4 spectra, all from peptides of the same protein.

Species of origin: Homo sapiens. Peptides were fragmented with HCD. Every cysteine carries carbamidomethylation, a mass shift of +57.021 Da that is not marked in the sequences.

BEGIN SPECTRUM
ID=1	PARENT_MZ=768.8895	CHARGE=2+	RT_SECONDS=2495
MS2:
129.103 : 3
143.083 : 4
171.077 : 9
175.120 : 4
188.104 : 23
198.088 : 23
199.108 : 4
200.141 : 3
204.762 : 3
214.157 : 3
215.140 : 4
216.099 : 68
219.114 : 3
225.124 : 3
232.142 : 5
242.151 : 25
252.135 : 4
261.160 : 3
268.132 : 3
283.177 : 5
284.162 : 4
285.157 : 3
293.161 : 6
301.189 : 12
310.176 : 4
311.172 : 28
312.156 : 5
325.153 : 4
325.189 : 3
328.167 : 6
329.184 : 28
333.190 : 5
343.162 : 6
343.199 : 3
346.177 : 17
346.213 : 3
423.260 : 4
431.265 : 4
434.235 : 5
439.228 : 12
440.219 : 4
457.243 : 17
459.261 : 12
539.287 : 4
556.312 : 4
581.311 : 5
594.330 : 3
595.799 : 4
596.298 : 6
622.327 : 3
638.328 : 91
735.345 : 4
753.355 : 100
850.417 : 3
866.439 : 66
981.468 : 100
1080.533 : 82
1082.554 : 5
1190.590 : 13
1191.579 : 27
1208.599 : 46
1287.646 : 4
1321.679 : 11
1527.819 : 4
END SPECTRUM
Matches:
1) NTLQVDIN(+0.98)GFTTGR - 99%
Peak labels: y1 at 175.120, a2 at 188.104, b2-H2O at 198.088, internal-LQ-CO at 214.157, internal-TL at 215.140, b2 at 216.099, y2 at 232.142, internal-LQ at 242.151, a3 at 301.189, b3-H2O at 311.172, b3-NH3 at 312.156, internal-TLQ-H2O at 325.189, b3 at 329.184, y3 at 333.190, internal-QVD at 343.162, internal-TLQ at 343.199, y4 at 434.235, b4-H2O at 439.228, b4-NH3 at 440.219, b4 at 457.243, b5-NH3 at 539.287, b5 at 556.312, y5 at 581.311, y11-H2O++ at 595.799, y11-H2O++ iso1 at 596.298, y6 at 638.328, y7-H2O at 735.345, y7 at 753.355, y8 at 866.439, y9 at 981.468, y10 at 1080.533, y11-H2O at 1190.590, y11-NH3 at 1191.579, y11 at 1208.599, y12 at 1321.679

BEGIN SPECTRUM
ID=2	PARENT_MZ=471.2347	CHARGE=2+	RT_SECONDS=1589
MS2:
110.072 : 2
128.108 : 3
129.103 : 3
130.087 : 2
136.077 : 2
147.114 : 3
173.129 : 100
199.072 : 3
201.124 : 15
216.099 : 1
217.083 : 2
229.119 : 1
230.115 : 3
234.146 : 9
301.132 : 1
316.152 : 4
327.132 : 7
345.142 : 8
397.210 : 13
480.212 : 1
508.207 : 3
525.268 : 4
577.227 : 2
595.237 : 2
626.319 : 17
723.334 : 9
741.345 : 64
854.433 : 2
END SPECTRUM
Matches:
1) SLDTQYSK - 99%
Peak labels: y1-H2O at 129.103, y1-NH3 at 130.087, Y immonium at 136.077, y1 at 147.114, a2 at 173.129, internal-DT-H2O at 199.072, b2 at 201.124, internal-DT at 217.083, internal-LD at 229.119, internal-TQ at 230.115, y2 at 234.146, b3 at 316.152, internal-DTQ-H2O at 327.132, internal-DTQ at 345.142, y3 at 397.210, internal-TQYS at 480.212, internal-DTQY at 508.207, y4 at 525.268, y5 at 626.319, y6-H2O at 723.334, y6 at 741.345, y7 at 854.433

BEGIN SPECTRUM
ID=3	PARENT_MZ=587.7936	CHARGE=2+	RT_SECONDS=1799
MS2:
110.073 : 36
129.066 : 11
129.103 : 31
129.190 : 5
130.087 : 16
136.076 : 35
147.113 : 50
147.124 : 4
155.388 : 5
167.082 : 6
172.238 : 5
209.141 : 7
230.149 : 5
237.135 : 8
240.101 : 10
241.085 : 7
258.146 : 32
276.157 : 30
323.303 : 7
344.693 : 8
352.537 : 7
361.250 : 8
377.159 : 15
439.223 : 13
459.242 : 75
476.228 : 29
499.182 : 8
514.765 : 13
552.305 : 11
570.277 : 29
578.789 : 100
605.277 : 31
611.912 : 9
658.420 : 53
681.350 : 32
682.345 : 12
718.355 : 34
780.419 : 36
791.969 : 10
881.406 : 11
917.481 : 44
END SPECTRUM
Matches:
1) EQHVELYQ(+0.98)K - 99%
Peak labels: H immonium at 110.073, y1-H2O at 129.103, y1-NH3 at 130.087, Y immonium at 136.076, y1 at 147.113, internal-HV-CO at 209.141, internal-HV at 237.135, b2-H2O at 240.101, b2-NH3 at 241.085, y2-H2O at 258.146, y2 at 276.157, b3-H2O at 377.159, y3 at 439.223, y7++ at 459.242, b4-H2O at 476.228, y8-NH3++ at 514.765, y4 at 552.305, precursor-H2O++ at 578.789, b5-H2O at 605.277, y5 at 681.350, b6-H2O at 718.355, y6 at 780.419, y7 at 917.481

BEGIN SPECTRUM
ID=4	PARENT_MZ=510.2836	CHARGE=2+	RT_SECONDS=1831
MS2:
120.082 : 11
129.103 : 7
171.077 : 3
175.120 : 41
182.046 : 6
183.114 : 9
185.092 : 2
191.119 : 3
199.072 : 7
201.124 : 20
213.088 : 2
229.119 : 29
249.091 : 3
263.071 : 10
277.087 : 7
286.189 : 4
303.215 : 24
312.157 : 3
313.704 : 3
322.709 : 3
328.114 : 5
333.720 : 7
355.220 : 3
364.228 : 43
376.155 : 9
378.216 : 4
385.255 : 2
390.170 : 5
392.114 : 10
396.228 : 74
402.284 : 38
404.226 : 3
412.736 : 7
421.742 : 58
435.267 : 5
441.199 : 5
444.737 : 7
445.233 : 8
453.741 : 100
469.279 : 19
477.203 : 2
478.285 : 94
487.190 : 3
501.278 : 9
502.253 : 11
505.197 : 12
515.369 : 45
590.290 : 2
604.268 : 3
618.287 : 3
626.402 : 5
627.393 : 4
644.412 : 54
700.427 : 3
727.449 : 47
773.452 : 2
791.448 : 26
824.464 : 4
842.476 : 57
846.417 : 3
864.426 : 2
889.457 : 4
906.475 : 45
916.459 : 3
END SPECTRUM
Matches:
1) IDM(+15.99)ELVKR - 99%
Peak labels: y1 at 175.120, a2 at 201.124, b2 at 229.119, internal-M(+15.99)E-CO at 249.091, internal-DM(+15.99) at 263.071, internal-M(+15.99)E at 277.087, y2-NH3 at 286.189, y2 at 303.215, b3-CH4SO at 312.157, y5-H2O++ at 313.704, y5++ at 322.709, y6-CH4SO++ at 364.228, b3 at 376.155, y3-NH3 at 385.255, internal-M(+15.99)EL at 390.170, internal-DM(+15.99)E at 392.114, y6++ at 396.228, y3 at 402.284, y7-CH4SO++ at 421.742, b4-CH4SO at 441.199, y7-H2O++ at 444.737, y7++ at 453.741, a4 at 477.203, precursor-CH4SO++ at 478.285, b4-H2O at 487.190, precursor-H2O++ at 501.278, b4 at 505.197, y4 at 515.369, a5 at 590.290, b5 at 618.287, y5-H2O at 626.402, y5 at 644.412, y6-CH4SO at 727.449, y6 at 791.448, y7-CH4SO at 842.476, y7-NH3 at 889.457, y7 at 906.475

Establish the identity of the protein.
Transforming growth factor beta-1 proprotein (TGFB1, P01137).

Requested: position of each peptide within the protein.
IDMELVKR (36-43), EQHVELYQK (165-173), NTLQVDINGFTTGR (230-243), SLDTQYSK (331-338).

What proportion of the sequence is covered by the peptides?
Sequence coverage is 10% (39 of 390 residues).